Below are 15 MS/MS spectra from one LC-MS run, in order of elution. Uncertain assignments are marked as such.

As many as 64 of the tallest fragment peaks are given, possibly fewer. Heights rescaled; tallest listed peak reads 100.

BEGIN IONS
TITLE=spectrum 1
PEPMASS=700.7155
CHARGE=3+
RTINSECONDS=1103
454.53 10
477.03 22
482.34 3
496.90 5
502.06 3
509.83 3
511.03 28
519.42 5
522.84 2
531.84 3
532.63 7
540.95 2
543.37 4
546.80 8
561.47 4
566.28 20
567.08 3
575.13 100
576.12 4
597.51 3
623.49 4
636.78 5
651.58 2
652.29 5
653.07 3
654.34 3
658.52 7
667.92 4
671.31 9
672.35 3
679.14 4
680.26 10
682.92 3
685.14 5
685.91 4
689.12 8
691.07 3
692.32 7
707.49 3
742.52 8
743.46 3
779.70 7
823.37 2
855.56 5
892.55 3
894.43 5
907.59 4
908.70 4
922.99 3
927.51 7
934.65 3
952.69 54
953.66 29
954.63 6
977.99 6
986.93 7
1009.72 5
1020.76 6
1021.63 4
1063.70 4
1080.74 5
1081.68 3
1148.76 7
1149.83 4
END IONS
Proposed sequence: [Carbamidomethyl]-KKGQHAAEIQPLAQSHATK (confidence 0.45); else KK[Carbamidomethyl]GQHAAEIQPLAQSHATK (confidence 0.15); else K[Carbamidomethyl]KGQHAAEIQPLAQSHATK (confidence 0.10)
The doubt is over which residue is modified.
Observed mass: 2099.125 Da
Fragment assignments, assuming the first: b8^2+ = 454.53; y9^2+ = 477.03; b9^2+ = 511.03; y5 = 543.37; b10-H2O^2+ or b10-NH3^2+ = 566.28; b10^2+ = 575.13; y6 or b12-H2O^2+ = 671.31; b12^2+ = 680.26; b6 = 707.49; y7 = 742.52; y7 13C = 743.46; y8 = 855.56; b8 = 907.59; y9 = 952.69; y9 13C = 953.66; b9 = 1020.76; b9 13C = 1021.63; y10 = 1080.74; y10 13C = 1081.68; b10 = 1148.76; b10 13C = 1149.83

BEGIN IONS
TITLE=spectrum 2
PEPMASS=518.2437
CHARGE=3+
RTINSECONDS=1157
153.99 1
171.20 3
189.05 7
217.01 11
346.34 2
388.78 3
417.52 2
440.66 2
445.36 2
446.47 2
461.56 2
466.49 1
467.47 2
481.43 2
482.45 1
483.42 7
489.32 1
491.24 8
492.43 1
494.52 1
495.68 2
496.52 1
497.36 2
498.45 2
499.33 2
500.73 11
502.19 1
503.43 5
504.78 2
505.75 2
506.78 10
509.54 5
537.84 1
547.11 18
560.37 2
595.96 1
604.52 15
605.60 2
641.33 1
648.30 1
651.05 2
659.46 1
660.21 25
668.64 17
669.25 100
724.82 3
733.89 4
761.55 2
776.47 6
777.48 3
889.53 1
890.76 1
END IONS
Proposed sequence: unassigned
Observed mass: 1551.709 Da

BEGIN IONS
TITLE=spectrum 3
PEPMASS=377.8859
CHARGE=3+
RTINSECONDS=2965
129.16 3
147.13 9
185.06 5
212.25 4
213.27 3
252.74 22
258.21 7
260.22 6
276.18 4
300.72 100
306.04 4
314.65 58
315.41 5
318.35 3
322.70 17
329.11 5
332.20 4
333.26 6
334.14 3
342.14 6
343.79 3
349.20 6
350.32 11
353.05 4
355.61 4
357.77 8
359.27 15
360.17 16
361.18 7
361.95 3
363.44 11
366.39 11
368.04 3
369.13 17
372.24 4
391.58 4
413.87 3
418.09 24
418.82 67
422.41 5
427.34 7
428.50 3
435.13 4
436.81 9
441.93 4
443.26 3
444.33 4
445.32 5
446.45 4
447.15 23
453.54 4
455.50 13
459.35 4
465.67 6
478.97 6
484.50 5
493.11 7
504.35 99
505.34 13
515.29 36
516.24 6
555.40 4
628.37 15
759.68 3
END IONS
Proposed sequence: SKSDPIMLLK (confidence 0.50)
Observed mass: 1130.636 Da
Fragment assignments: y1-H2O = 129.16; y1 = 147.13; y4^2+ = 252.74; b5^2+ = 258.21; y2 = 260.22; b6^2+ = 314.65; y6^2+ = 357.77; b4 = 418.09; b8^2+ = 436.81; y4 = 504.35; y4 13C = 505.34; b5 = 515.29; b5 13C = 516.24; b6 = 628.37

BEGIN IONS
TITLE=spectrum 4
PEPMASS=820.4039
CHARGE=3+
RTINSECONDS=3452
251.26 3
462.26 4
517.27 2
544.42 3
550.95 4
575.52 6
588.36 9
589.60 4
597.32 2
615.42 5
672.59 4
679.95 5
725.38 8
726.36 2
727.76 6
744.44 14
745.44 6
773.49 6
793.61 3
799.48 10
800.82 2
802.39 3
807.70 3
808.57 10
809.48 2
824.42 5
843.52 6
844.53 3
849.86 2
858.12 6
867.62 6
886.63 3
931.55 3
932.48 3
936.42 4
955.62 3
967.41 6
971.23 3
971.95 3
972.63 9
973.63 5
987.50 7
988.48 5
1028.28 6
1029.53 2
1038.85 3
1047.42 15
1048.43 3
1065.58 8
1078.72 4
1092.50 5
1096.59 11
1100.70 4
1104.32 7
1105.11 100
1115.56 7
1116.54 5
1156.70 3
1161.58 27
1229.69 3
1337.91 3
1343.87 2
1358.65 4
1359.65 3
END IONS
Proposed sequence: HIDC[Carbamidomethyl]AQVYQ[Deamidated]NEKEVGVALQEK (confidence 0.55); else HIDC[Carbamidomethyl]AQVYQN[Deamidated]EKEVGVALQEK (confidence 0.35); else HIDC[Carbamidomethyl]AQ[Deamidated]VYQNEKEVGVALQEK (confidence 0.05)
The doubt is over which residue is modified.
Protein's organism: Mus musculus | Observed mass: 2458.190 Da
Fragment assignments, assuming the first: b2 = 251.26; y4 = 517.27; y10^2+ = 550.95; y5 = 588.36; b5 = 597.32; y11^2+ = 615.42; y12^2+ = 672.59; b6 = 725.38; y7 = 744.44; y7 13C = 745.44; b13^2+ = 808.57; b7 = 824.42; y8 = 843.52; y8 13C = 844.53; b17^2+ = 971.95; y9 = 972.63; y9 13C = 973.63; b8 = 987.50; b8 13C = 988.48; y18^2+ = 1047.42; y10 = 1100.70; y19^2+ = 1105.11; y20^2+ = 1161.58; y11 = 1229.69; y12 = 1343.87

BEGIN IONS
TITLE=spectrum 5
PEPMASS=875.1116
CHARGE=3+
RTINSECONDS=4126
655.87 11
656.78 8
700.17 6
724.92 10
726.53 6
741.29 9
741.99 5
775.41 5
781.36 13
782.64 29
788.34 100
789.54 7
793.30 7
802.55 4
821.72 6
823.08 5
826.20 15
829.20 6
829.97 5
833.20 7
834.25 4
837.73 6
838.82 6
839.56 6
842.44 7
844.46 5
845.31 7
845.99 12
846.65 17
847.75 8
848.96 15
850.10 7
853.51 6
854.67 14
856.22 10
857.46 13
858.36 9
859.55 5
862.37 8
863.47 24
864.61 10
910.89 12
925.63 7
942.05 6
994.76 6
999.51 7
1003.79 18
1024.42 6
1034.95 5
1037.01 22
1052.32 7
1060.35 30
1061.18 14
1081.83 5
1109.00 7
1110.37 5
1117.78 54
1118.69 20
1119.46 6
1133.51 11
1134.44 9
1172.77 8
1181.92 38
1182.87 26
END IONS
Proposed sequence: FIKDNWEELHN[Deamidated]RYQGGFLISR (confidence 0.55); else FIKDNWEELHNRYQ[Deamidated]GGFLISR (confidence 0.20); else FIKDNWEELHNRYQGGFLISR as its M+1 isotope (confidence 0.05)
Protein's organism: Mus musculus | Observed mass: 2622.313 Da
Fragment assignments, assuming the first: y12^2+ = 724.92; y13^2+ = 781.36; b19^3+ or y19^3+ = 788.34; y20^3+ = 826.20; y14^2+ = 845.99; y15^2+ = 910.89; y16^2+ = 1003.79; y17^2+ = 1060.35; y18^2+ = 1117.78; b19^2+ or y19^2+ = 1181.92

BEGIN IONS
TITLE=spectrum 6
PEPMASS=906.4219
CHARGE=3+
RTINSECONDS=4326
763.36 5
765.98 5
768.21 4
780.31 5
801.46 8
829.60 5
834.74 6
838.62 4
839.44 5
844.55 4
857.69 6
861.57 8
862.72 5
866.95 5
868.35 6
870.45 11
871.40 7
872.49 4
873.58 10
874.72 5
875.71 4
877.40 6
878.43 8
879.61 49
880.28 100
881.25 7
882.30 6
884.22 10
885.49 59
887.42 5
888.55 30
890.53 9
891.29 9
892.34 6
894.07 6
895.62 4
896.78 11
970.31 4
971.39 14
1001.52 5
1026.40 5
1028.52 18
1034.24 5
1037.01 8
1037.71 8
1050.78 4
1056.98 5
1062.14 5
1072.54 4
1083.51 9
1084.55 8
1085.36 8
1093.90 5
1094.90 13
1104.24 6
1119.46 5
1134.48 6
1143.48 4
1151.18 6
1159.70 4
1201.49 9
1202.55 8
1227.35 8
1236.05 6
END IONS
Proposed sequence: SSFQVLNNPQAQQGC[Carbamidomethyl]SC[Carbamidomethyl]GSSFSVKV as its M+1 isotope (confidence 0.25); else RGQTC[Carbamidomethyl]VVHYTGEDPDLEGNDLQGR as its M+1 isotope (confidence 0.05); else SSFQVLNN[Deamidated]PQAQQGC[Carbamidomethyl]SC[Carbamidomethyl]GSSFSVKV (confidence 0.05)
Observed mass: 2716.244 Da (M+1 peak)
Fragment assignments, assuming the first: b8 = 890.53; y18^2+ = 971.39

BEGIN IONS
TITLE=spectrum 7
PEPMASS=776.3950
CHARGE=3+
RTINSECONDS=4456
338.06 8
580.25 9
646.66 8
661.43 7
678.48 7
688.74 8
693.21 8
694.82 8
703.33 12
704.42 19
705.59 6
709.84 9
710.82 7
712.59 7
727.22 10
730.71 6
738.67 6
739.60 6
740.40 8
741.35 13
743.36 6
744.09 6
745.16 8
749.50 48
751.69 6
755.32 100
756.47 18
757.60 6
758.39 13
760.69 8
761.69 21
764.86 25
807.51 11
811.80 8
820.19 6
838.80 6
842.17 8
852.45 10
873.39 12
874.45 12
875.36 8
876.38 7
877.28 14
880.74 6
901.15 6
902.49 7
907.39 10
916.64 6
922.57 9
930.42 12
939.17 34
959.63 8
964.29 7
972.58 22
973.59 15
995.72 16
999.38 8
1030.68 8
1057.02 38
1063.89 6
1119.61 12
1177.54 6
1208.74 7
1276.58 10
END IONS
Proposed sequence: none found
Observed mass: 2326.163 Da

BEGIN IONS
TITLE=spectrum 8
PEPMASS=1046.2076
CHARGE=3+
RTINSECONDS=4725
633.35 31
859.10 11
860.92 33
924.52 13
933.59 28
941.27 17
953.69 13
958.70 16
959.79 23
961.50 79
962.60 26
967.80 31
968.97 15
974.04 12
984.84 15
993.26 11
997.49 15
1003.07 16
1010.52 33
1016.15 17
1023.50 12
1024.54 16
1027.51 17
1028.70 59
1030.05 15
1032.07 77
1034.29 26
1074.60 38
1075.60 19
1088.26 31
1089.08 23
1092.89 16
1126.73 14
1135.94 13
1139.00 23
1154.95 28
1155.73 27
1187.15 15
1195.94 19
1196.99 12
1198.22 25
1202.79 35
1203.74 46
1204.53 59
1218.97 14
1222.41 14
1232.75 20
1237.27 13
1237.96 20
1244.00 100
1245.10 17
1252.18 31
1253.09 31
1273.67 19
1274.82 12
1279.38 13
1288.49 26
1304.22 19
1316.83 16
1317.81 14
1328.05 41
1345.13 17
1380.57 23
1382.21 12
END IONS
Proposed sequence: LDKFAAEHTIFASNTSSLQITNIANATTR as its M+1 isotope (confidence 0.40); else LDKFAAEHTIFASN[Deamidated]TSSLQITNIANATTR (confidence 0.30); else LDKFAAEHTIFASNTSSLQ[Deamidated]ITNIANATTR (confidence 0.10)
Observed mass: 3135.601 Da (M+1 peak)
Fragment assignments, assuming the first: y6 = 633.35; b18-H2O^2+ = 958.70; y9 = 961.50; y9 13C = 962.60; b18^2+ = 967.80; y10 = 1074.60; y10 13C = 1075.60; b20^2+ = 1088.26; b22^2+ = 1195.94; y11 = 1202.79; b23^2+ = 1252.18; b11 = 1273.67; b11 13C = 1274.82; y25^2+ = 1316.83

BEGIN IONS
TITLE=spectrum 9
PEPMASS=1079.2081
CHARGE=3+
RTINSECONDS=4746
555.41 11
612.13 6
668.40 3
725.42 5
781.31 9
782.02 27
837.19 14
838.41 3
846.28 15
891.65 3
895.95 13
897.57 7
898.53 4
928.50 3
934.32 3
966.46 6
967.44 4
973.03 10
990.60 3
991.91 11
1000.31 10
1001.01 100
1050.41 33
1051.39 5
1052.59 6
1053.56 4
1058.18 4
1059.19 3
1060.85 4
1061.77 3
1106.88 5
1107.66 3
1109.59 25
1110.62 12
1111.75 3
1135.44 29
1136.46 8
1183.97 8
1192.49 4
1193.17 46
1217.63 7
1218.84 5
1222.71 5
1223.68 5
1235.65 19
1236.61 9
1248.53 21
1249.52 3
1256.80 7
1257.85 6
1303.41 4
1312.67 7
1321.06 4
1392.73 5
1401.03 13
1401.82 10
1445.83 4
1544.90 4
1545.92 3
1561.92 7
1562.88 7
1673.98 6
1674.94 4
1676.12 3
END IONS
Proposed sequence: no confident match
Observed mass: 3234.602 Da

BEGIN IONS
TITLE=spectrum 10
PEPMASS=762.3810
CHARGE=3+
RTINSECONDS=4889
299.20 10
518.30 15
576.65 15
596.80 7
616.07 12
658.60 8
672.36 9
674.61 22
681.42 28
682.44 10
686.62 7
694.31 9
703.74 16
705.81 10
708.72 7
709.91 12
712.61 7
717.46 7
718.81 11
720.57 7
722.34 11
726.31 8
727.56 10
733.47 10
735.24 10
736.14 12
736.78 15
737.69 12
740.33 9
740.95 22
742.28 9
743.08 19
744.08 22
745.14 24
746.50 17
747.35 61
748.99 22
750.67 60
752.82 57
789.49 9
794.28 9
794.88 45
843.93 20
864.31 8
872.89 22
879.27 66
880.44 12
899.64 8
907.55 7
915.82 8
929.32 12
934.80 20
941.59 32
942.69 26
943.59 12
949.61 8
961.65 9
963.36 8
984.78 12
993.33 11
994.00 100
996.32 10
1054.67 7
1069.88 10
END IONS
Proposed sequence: LK[Carboxymethyl]TQPTDEEMLFIYSHFK (confidence 0.70)
Observed mass: 2284.121 Da
Fragment assignments: y4 = 518.30; y5 = 681.42; y5 13C = 682.44; y11^2+ = 722.34; b6 = 727.56; b12^2+ = 746.50; y14^2+ = 879.27; y7 = 941.59; y8 = 1054.67

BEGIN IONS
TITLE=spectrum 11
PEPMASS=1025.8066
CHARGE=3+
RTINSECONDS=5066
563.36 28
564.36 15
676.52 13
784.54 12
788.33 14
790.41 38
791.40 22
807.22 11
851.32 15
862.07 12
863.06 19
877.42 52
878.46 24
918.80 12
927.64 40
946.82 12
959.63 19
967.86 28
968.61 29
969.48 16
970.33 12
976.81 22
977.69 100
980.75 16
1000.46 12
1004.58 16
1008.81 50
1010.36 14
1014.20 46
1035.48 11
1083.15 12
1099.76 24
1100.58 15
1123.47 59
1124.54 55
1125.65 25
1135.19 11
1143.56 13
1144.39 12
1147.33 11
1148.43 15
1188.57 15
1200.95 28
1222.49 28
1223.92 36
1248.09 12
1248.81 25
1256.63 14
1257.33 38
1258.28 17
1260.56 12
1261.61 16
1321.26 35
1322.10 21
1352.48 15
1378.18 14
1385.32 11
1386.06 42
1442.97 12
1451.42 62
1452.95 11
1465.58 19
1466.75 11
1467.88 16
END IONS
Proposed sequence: LKEAQN[Deamidated]TC[Carbamidomethyl]AMLTTFNEVDMSNIQEMR (confidence 0.50); else LKEAQ[Deamidated]NTC[Carbamidomethyl]AMLTTFNEVDMSNIQEMR (confidence 0.25); else LKEAQNTC[Carbamidomethyl]AMLTTFNEVDMSNIQEMR as its M+1 isotope (confidence 0.05); else LKEAQNTC[Carbamidomethyl]AMLTTFN[Deamidated]EVDMSNIQEMR (confidence 0.05)
Protein's organism: Mus musculus | Observed mass: 3074.398 Da
Fragment assignments, assuming the first: y4 = 563.36; y5 or y11^2+ = 676.52; y6 = 790.41; y6 13C = 791.40; y13^2+ = 807.22; b15^2+ = 863.06; y7 = 877.42; y7 13C = 878.46; b16^2+ = 927.64; b9-NH3 = 1000.46; y9 = 1123.47; b20^2+ = 1143.56; b10 = 1148.43; y10 = 1222.49; b22^2+ = 1257.33; b11 = 1261.61; b23^2+ = 1321.26; b24^2+ = 1386.06; b25^2+ = 1451.42; y12 = 1465.58; y12 13C = 1466.75

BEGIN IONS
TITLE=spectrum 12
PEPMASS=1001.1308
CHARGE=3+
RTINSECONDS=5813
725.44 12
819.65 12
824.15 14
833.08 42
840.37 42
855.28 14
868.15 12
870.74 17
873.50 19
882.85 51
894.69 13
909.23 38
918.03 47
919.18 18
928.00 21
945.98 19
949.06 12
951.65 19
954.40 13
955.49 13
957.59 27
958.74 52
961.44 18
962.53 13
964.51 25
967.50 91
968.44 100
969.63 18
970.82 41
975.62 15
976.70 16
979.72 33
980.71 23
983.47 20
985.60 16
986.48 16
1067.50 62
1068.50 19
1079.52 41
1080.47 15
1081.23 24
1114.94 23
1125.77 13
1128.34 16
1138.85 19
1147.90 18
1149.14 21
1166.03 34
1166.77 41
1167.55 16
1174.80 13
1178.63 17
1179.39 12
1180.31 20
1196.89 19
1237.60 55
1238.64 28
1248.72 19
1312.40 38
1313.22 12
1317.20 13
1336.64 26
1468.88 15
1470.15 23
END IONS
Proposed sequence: TGNPSHIGSIDPNC[Carbamidomethyl]DVVAVVQDAFEC[Carbamidomethyl]AK as its M+1 isotope (confidence 0.75); else TGNPSHIGSIDPN[Deamidated]C[Carbamidomethyl]DVVAVVQDAFEC[Carbamidomethyl]AK (confidence 0.10)
Deamidation and a 13C precursor both add about 1 Da.
Protein's organism: Mus musculus | Observed mass: 3000.371 Da (M+1 peak)
Fragment assignments, assuming the first: y6 = 725.44; b16^2+ = 833.08; y7 = 840.37; b17^2+ = 882.85; b18^2+ = 918.03; y17^2+ = 961.44; b10 = 964.51; b19^2+ = 967.50; y8 = 968.44; y8 13C = 969.63; y9 = 1067.50; y9 13C = 1068.50; b11 = 1079.52; b11 13C = 1080.47; b21^2+ = 1081.23; y11 = 1237.60; y11 13C = 1238.64; b25^2+ = 1312.40; y12 = 1336.64

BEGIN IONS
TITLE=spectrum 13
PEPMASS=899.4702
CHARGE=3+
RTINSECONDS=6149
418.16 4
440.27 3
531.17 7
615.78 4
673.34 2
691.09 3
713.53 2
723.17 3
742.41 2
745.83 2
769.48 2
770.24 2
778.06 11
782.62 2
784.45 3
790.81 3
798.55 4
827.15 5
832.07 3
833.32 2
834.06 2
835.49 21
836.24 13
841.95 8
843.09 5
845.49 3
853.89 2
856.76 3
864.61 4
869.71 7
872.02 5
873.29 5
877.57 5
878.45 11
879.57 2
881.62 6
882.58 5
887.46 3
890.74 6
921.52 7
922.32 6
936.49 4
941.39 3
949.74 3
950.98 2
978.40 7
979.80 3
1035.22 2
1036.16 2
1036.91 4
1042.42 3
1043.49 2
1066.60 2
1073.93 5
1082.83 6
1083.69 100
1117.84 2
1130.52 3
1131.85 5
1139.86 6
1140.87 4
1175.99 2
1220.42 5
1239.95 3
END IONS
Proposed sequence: C[Carbamidomethyl]PC[Carbamidomethyl]LPLLSPSLLDVPC[Carbamidomethyl]RLN[Deamidated]EITK (confidence 0.35)
Observed mass: 2695.389 Da
Fragment assignments: b3 = 418.16; b4 = 531.17; y11^2+ = 673.34; y15^2+ = 878.45; b8 = 941.39; y19^2+ = 1083.69

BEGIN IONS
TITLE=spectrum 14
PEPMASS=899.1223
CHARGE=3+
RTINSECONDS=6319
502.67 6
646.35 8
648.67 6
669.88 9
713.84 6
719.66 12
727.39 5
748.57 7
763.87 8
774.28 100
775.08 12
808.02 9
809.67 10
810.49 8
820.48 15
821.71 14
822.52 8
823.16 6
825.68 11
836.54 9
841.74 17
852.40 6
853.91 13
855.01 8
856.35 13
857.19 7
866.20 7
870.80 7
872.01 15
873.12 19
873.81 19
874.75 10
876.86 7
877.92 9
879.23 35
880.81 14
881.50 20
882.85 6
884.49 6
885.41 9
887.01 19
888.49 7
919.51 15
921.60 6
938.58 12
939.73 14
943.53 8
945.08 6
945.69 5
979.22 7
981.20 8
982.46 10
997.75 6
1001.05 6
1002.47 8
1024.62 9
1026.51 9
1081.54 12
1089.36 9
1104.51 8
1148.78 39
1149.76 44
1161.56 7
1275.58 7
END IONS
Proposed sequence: YLLQYQEPIPC[Carbamidomethyl]EQLVTALC[Carbamidomethyl]DIK as its M+1 isotope (confidence 0.60); else YLLQYQ[Deamidated]EPIPC[Carbamidomethyl]EQLVTALC[Carbamidomethyl]DIK (confidence 0.10); else YLLQ[Deamidated]YQEPIPC[Carbamidomethyl]EQLVTALC[Carbamidomethyl]DIK (confidence 0.10); else YLLQYQEPIPC[Carbamidomethyl]EQ[Deamidated]LVTALC[Carbamidomethyl]DIK (confidence 0.05)
Protein's organism: Mus musculus | Observed mass: 2694.345 Da (M+1 peak)
Fragment assignments, assuming the first: y6 = 719.66; y13^2+ = 774.28; b6 = 809.67; y7 = 820.48; b13-H2O^2+ = 823.16; y15^2+ = 879.23; y8 = 919.51; b7-NH3 = 921.60; b7 = 938.58; y16^2+ = 943.53; y18^2+ = 1089.36; b9 = 1148.78

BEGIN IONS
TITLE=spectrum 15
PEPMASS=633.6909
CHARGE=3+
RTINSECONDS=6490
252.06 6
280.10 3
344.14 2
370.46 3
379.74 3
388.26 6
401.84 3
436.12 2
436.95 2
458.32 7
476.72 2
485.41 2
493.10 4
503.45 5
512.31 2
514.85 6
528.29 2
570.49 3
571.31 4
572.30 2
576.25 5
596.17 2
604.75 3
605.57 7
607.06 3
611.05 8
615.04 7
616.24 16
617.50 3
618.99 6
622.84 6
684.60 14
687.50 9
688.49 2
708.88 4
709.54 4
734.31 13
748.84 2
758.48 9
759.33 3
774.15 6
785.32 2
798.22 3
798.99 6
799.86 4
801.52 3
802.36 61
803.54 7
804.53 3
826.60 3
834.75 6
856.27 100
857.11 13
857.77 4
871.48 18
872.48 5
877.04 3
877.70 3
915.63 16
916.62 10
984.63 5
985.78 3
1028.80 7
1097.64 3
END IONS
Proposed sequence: K[Carboxymethyl]WPVAAC[Carbamidomethyl]LLILGSTRR (confidence 0.75)
Observed mass: 1898.051 Da
Fragment assignments: y8^2+ = 458.32; y9^2+ = 514.85; y5 = 576.25; b13^2+ = 734.31; y7 = 802.36; y7 13C = 803.54; b7 = 871.48; b7 13C = 872.48; y8 = 915.63; y8 13C = 916.62; b8 = 984.63; b8 13C = 985.78; y9 = 1028.80; b9 = 1097.64

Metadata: The specimen is from Mus musculus. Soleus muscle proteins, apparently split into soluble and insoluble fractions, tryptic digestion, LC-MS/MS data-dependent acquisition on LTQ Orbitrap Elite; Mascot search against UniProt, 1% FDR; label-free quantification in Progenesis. Protease used: trypsin. Fragment spectra were generated by CID and measured on LTQ Orbitrap Elite. Fragment tolerance: 0.5 m/z.